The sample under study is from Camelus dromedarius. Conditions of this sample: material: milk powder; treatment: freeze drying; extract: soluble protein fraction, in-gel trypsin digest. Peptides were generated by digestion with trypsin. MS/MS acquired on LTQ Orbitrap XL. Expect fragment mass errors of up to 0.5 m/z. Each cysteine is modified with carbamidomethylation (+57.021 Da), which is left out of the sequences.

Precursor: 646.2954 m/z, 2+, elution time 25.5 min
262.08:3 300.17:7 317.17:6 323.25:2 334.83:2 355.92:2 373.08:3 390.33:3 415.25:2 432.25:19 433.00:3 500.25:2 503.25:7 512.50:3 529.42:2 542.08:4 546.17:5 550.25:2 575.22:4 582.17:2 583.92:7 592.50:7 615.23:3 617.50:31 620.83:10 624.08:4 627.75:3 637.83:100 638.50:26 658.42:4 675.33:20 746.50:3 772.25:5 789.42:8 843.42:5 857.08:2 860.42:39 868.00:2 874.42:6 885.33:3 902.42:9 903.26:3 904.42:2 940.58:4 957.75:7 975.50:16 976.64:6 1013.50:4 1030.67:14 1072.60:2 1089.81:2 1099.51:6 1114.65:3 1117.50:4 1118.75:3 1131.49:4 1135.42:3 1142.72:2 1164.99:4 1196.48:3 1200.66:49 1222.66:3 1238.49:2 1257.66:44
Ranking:
- CRDNENLQSR: 99%
Chemical formula: C48H82N20O20S; Theoretical neutral mass: 1290.5735 Da; Error: +2.1 ppm; Explained intensity: 42%; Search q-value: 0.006; Stretches of unproven order: none
Identified fragments:
- y2, 262.08
- b2-17, 300.17
- b2, 317.17
- y3, 390.33
- b3-17, 415.25
- b3, 432.25
- y4, 503.25
- b4, 546.17
- y5, 617.50
- b5-17, 658.42
- b5, 675.33
- y6, 746.50
- b6-17, 772.25
- b6, 789.42
- y7-17, 843.42
- y7, 860.42
- b7-17, 885.33
- b7, 902.42
- b7 13C, 903.26
- y8, 975.50
- y8 13C, 976.64
- b8-17, 1013.50
- b8, 1030.67
- b9-18, 1099.51
- y9-17, 1114.65
- b9, 1117.50
- y9, 1131.49